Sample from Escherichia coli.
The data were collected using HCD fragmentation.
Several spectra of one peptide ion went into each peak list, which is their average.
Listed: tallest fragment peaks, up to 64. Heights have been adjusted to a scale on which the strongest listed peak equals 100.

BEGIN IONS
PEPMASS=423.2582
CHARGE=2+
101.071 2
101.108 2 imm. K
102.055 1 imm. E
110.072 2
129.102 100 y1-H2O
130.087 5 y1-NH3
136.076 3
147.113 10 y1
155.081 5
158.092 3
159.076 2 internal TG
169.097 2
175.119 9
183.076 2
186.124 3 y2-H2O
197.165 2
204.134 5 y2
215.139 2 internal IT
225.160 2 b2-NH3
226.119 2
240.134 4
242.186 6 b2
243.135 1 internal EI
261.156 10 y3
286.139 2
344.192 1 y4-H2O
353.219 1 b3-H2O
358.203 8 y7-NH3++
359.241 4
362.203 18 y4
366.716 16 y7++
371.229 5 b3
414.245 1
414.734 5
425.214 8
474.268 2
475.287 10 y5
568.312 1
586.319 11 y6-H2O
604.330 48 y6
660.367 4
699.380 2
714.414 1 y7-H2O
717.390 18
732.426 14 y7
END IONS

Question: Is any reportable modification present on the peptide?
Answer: No.

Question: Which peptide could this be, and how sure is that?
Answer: LKEITGGK (confidence 99%)

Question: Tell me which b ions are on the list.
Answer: b2 and b3.

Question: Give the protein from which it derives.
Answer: Quinone oxidoreductase 1 (qorA, P28304), residues 201 to 208.